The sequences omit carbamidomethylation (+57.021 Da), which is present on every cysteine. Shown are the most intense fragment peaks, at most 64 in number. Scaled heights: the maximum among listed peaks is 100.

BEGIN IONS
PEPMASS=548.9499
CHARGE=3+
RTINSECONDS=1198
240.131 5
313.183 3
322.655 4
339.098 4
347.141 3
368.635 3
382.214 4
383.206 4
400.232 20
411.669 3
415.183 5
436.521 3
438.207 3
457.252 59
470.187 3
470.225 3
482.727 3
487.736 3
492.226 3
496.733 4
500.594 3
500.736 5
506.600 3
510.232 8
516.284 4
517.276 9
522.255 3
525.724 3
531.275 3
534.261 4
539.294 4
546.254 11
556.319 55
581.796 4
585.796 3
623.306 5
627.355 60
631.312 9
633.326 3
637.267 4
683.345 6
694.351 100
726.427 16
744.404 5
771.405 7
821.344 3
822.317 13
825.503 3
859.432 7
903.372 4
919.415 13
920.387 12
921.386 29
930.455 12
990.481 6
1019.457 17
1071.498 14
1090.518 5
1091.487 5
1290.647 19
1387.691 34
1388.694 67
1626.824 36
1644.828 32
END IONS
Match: EKPQEGEVVAVGPGAR, carrying a sodium ion in place of a proton (+21.982 Da) at an undetermined site
Match confidence: fairly confident
Protein: Co-chaperonin GroES (groES, B8H164)
Taxon: Caulobacter vibrioides
Neutral mass: 1643.828 Da
What each peak is: 240.13: b2-H2O | 383.21: y4-NH3 | 400.23: y4 | 457.25: y5 | 500.74: b9-H2O^2 | 517.28: y11^2 | 539.29: y6-NH3 | 556.32: y6 | 581.80: y12^2 | 585.80: b11-H2O^2 | 623.31: b12^2 | 627.36: y7 | 694.35: y14^2 | 726.43: y8 | 825.50: y9 | 919.42: b8 | 1071.50: b10-H2O | 1290.65: y13 | 1387.69: y14 | 1644.83: precursor

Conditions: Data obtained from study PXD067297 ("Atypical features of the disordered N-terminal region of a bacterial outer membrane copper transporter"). In terms of species, the sample is from Caulobacter vibrioides NA1000. The sample: strain: NA1000; medium: PYE. The protease used was trypsin. Which instrument? timsTOF Pro.